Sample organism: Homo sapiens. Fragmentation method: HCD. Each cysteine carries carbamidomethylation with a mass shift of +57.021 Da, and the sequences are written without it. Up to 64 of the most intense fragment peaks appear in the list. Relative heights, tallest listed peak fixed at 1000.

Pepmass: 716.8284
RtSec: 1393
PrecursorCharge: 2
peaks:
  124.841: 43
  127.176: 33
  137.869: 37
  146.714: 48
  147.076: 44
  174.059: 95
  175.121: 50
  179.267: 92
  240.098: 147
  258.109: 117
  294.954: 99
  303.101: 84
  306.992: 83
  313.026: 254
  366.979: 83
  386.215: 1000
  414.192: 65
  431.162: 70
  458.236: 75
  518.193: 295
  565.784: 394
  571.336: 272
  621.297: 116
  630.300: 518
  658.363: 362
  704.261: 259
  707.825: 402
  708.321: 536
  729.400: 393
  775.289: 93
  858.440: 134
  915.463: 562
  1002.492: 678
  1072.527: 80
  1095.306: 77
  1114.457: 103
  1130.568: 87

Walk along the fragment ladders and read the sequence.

The precursor, m/z 716.8284 with charge state 2+, has neutral mass 1431.642 Da.

We read the y series from the C-terminus, starting from water plus a proton (19.018):
y1 175.121: +156.103 = R
y3 386.215: +211.094 = perhaps N + P (order unknown)
y5 571.336: +185.121 = perhaps G + K (order unknown)
y6 658.363: +87.027 = S
y7 729.400: +71.037 = A
y8 858.440: +129.040 = E
y9 915.463: +57.023 = G
y10 1002.492: +87.029 = S
y11 1130.568: +128.076 = Q
Remaining mass between the last y ion and MH+: 302.08 = an open gap

b ladder as read from the N-terminus, with a proton (1.007) as the base:
b1 174.059: +173.052 = M with the terminal +42.01
b2 303.101: +129.042 = E
b3 431.162: +128.061 = Q
b4 518.193: +87.031 = S
b 704.261: +186.068 = perhaps W, or A + D, or E + G (order unknown)
b 775.289: +71.028 = A

Reading, N- to C-terminus: [+42.0106]-MEQSGEAS[185.121][211.094]R (unresolved stretches are given as masses).

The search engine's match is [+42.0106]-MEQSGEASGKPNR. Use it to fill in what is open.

185.121: GK, 185.116 by calculation
211.094: PN, 211.096 by calculation
Calculated mass 1431.641 Da; observed 1431.642 Da.

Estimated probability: 0.99
Explained peaks:
y3+ 386.215
y10+ 1002.492
y9+ 915.463
precursor-NH3++ 708.321
y12++ 630.300
precursor-H2O++ 707.825
y11++ 565.784
y7+ 729.400
y6+ 658.363
b4+ 518.193
y5+ 571.336
b6+ 704.261
internal EQ-H2O 240.098
y8+ 858.440
internal EQ 258.109
y12-H2O++ 621.297
b1+ 174.059
b7+ 775.289
y11+ 1130.568
b2+ 303.101
y9++ 458.236
b3+ 431.162
y1+ 175.121